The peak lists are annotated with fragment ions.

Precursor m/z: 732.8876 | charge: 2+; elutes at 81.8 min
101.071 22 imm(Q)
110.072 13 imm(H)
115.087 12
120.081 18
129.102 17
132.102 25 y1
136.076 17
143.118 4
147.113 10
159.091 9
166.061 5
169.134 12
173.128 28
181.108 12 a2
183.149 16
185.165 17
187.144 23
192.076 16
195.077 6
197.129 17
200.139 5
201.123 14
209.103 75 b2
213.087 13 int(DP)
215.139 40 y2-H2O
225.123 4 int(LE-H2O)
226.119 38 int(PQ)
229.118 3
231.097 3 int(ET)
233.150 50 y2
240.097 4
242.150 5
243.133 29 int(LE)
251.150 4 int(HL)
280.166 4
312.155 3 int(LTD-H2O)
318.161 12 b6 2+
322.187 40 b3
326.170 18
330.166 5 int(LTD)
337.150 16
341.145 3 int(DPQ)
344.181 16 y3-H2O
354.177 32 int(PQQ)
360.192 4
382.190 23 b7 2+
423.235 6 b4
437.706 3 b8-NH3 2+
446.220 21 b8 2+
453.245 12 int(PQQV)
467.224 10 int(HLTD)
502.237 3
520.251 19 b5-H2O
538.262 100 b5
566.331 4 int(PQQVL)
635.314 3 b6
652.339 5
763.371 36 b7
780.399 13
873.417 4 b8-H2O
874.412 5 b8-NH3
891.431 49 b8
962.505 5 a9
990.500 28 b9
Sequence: AHLTDPQQVLETL (confident)
Mass error: -0.9 ppm; Backbone bonds with an ion: 10 of 12; From protein: Trehalose-phosphatase (TPS2, P31688); Protein positions: 831-843; Taxon: Saccharomyces cerevisiae; Termini: one end was not made by the enzyme; Residues whose order the peaks leave open: A1-H2, L10-E11

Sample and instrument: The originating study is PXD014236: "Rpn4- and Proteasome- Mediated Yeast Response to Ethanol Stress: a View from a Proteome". Taxonomy: Saccharomyces cerevisiae. Sample conditions: medium: YPD. Digestion of the proteins employed trypsin. What were the spectra measured on? Q Exactive HF.